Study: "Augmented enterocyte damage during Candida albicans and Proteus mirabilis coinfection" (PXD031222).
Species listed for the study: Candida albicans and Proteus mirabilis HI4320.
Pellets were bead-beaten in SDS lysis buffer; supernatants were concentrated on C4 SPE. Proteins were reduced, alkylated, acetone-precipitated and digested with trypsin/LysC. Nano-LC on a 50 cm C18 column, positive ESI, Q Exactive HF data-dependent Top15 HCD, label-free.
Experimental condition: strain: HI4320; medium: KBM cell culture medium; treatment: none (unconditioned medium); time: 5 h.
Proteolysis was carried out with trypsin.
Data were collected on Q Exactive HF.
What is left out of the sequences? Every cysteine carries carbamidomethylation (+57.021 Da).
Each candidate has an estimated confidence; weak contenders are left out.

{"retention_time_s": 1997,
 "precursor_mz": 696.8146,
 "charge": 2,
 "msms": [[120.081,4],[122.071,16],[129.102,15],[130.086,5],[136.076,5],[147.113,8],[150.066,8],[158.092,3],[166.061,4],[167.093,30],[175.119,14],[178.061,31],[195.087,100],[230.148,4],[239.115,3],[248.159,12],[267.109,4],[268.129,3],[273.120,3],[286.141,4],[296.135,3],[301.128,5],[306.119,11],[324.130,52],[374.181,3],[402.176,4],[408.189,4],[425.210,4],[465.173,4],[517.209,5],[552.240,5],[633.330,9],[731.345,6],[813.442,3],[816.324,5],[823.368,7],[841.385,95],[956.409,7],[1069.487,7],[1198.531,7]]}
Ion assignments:
175.119: y1
425.210: y3
841.385: y7
956.409: y8
1069.487: y9
1198.531: y10
195.087: b2
324.130: b3
552.240: b5
158.092: y1-NH3
408.189: y3-NH3
823.368: y7-H2O
306.119: b3-H2O
167.093: a2
296.135: a3
239.115: int HE-CO
267.109: int HE
268.129: int PST-H2O
286.141: int PST
136.076: imm Y
Candidate sequences: {"GHEIDPSTMSYR": 0.99}
Modified residues: none; Elemental formula: C58H89N17O21S; Calculated mass: 1391.6140 Da; Mass error: +0.5 ppm; Explained intensity: 71%; Cleavages seen: 6 of 11; Residues whose order the peaks leave open: G1-H2, P6-M9, S10-Y11